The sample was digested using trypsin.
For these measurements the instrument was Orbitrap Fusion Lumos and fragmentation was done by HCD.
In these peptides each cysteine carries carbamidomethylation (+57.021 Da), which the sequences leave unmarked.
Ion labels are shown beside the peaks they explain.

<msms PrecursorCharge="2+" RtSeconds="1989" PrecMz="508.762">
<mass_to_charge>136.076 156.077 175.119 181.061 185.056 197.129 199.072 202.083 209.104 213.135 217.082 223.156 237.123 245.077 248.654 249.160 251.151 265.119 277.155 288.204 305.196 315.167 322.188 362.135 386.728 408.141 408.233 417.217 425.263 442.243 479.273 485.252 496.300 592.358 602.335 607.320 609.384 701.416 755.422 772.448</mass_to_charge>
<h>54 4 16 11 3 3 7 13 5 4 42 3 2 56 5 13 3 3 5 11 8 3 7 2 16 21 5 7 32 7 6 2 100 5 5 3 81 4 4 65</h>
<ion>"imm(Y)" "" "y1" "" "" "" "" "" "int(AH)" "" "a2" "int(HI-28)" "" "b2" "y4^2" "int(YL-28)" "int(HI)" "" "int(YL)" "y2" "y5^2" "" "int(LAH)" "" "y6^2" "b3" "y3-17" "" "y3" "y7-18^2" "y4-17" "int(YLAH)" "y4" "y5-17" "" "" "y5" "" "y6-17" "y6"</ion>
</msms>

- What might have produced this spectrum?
  DEYLAHIR, secure, 99%

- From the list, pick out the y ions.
  y1, y2, y3, y4, y5 and y6.

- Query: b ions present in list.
  b2 and b3.